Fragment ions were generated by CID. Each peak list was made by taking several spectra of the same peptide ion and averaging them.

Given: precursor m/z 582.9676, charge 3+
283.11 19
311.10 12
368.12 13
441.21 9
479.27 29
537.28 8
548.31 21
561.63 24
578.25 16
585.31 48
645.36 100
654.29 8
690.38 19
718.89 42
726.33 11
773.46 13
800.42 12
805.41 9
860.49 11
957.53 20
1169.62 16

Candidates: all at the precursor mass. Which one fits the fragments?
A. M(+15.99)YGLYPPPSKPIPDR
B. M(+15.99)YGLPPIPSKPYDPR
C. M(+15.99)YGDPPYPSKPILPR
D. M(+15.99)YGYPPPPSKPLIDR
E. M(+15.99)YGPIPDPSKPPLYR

E, that is, M(+15.99)YGPIPDPSKPPLYR. How many b and y ions does each candidate match? 5 for A, 8 for B, 5 for C, 5 for D and 14 for E.

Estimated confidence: 0.99
What each peak is: 548.31 = y4, 645.36 = y5, 773.46 = y6, 860.49 = y7, 957.53 = y8, 479.27 = y8²⁺, 1169.62 = y10, 585.31 = y10²⁺, 690.38 = y12²⁺, 718.89 = y13²⁺, 800.42 = y14²⁺, 311.10 = b2, 368.12 = b3, 578.25 = b5, 726.33 = b7-CH4SO, 283.11 = a2, 561.63 = prec-CH4SO³⁺